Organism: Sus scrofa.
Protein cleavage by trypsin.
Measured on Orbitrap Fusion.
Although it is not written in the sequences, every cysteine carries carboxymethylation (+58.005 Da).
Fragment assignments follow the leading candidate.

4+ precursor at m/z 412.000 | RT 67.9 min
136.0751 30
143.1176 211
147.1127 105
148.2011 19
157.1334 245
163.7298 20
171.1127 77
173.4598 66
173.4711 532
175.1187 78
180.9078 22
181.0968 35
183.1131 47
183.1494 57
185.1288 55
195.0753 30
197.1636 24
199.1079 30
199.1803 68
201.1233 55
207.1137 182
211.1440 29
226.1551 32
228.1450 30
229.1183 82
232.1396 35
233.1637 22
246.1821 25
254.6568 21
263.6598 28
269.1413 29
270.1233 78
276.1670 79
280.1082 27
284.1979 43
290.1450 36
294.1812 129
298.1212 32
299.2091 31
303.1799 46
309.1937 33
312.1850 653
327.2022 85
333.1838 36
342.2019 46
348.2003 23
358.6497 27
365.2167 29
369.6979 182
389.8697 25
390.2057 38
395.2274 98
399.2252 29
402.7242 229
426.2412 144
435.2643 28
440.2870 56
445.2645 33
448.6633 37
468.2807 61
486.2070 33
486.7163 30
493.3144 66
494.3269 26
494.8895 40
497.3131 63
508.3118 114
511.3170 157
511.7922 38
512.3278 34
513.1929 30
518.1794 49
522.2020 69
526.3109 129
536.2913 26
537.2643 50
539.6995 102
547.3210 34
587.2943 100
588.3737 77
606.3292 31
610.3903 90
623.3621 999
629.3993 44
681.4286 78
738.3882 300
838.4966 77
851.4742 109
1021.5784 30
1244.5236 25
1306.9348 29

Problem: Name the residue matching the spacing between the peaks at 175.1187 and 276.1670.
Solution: For a gap of 101.0483, the match is threonine (T), with residue mass 101.0477.

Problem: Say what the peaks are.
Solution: [(143.1176, "LG-CO internal"), (157.1334, "a2"), (171.1127, "LG internal"), (175.1187, "y1"), (181.0968, "PT-H2O internal"), (183.1494, "PL-CO internal"), (185.1288, "b2"), (199.1079, "PT internal"), (201.1233, "ID-CO internal"), (207.1137, "y3^2"), (211.1440, "PL internal"), (226.1551, "KP internal"), (229.1183, "ID internal"), (263.6598, "y4^2"), (276.1670, "y2"), (284.1979, "LGL internal"), (303.1799, "y5-H2O^2"), (309.1937, "KPT-H2O internal"), (312.1850, "y5^2"), (327.2022, "KPT internal"), (342.2019, "LID internal"), (348.2003, "PLH internal"), (369.6979, "y6^2"), (399.2252, "GLID internal"), (426.2412, "y7^2"), (440.2870, "IKPT internal"), (493.3144, "b5-H2O"), (526.3109, "y4"), (606.3292, "y5-NH3"), (623.3621, "y5"), (681.4286, "b7"), (738.3882, "y6"), (851.4742, "y7"), (1021.5784, "y9")]

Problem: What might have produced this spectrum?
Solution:
  AIKPTLGLIDPLHTR [firm, 99%]

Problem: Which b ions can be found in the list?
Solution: b2 and b7.

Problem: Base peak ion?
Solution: m/z 623.3621 is y5: the last 5 residues (PLHTR), charge 1+.

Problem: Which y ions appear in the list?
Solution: y1, y2, y3, y4, y5, y6, y7 and y9.

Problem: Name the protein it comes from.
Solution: Hydroxyacid-oxoacid transhydrogenase, mitochondrial (A0A8D1VXQ2), residues 264 to 278 (shared; other genes: 8).